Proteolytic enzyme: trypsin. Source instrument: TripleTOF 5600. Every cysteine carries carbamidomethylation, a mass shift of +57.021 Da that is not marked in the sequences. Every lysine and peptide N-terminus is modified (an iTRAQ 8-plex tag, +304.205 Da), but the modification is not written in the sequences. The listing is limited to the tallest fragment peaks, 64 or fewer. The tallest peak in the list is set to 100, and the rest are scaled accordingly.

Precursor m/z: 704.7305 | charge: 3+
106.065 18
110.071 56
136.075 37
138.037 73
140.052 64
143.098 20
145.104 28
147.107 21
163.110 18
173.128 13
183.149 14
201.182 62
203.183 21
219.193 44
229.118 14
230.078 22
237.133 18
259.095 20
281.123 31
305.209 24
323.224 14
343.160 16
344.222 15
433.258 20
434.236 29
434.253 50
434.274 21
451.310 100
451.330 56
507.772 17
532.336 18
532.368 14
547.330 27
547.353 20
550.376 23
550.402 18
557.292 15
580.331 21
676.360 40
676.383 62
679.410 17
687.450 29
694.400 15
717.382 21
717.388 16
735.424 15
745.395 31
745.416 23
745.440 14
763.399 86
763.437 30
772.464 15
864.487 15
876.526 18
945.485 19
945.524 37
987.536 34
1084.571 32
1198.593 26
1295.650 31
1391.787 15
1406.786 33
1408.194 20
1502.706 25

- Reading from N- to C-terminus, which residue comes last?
  Lysine (K)

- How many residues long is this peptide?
  The peptide is 13 residues long.

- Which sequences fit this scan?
  QVFGQYGELVHVK (99%)

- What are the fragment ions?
  451.310 = y1, 110.071 = immonium H, 136.075 = immonium Y, 1084.571 = b7, 687.450 = y3, 305.209 = tag ion, 550.376 = y2, 532.336 = b2, 679.410 = b3, 864.487 = b5, 344.222 = y3^2

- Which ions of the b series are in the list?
  b2, b3, b5 and b7.

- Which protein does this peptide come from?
  RRM domain-containing protein (Ahy_B04g069425, A0A444ZCM0), residues 315 to 327; it is shared, with other genes numbering 1.

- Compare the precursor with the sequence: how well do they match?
  Theory gives m/z 704.7402; the error is then -13.8 ppm.

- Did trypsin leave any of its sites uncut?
  No, none.